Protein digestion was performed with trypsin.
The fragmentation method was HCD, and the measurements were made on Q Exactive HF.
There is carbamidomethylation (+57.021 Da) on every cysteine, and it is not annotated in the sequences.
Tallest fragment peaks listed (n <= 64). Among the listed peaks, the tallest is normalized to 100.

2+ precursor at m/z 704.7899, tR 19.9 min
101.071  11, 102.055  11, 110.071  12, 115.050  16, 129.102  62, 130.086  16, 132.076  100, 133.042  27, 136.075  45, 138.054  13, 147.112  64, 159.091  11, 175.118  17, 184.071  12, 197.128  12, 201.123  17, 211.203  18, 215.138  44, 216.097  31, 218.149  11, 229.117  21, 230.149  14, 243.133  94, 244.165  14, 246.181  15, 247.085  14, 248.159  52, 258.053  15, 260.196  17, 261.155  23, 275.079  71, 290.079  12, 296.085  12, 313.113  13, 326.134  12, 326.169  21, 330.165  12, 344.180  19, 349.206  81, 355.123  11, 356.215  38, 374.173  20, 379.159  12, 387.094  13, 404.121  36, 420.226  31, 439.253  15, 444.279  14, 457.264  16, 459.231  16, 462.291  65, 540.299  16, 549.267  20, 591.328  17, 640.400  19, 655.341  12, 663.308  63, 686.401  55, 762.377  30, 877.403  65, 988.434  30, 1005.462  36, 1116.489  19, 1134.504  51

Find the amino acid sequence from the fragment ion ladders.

Neutral mass 1407.565 Da (precursor m/z 704.7899, 2+).

We read the y series from the C-terminus, starting from water plus a proton (19.018):
y1 147.112: +128.094 = K
y2 260.196: +113.084 = L/I
y3 420.226: +160.030 = C(+57.02)
y4 549.267: +129.041 = E
y5 663.308: +114.041 = N
y6 762.377: +99.069 = V
y7 877.403: +115.026 = D
y8 1005.462: +128.059 = Q
y9 1134.504: +129.042 = E
Gap between the last y ion and the whole peptide (MH+): 274.07 = a gap consistent with C(+57.02) + N

b ladder, read from the N-terminal end, beginning with a proton (1.007):
b2 275.079: +274.072 = a gap consistent with C(+57.02) + N
b3 404.121: +129.042 = E

So far the sequence reads (274.072 Da)EQDVNECLK, with masses in place of the unread parts. Mass does not tell L from I, so L stands for either.

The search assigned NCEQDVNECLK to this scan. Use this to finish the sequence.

274.072 = NC[+57.0215] (calculated 274.074)
Its calculated mass is 1407.576 Da, and the precursor gives 1407.565.

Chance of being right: 90%
Fragment matches: 275.079 b2, 877.403 y7, 147.112 y1, 663.308 y5, 129.102 y1-H2O, 1134.504 y9, 1005.462 y8, 404.121 b3, 420.226 y3, 762.377 y6, 988.434 y8-NH3, 133.042 imm C(cam), 549.267 y4, 1116.489 y9-H2O, 260.196 y2, 130.086 y1-NH3, 258.053 b2-NH3, 247.085 a2, 387.094 b3-NH3, 101.071 imm Q, 102.055 imm E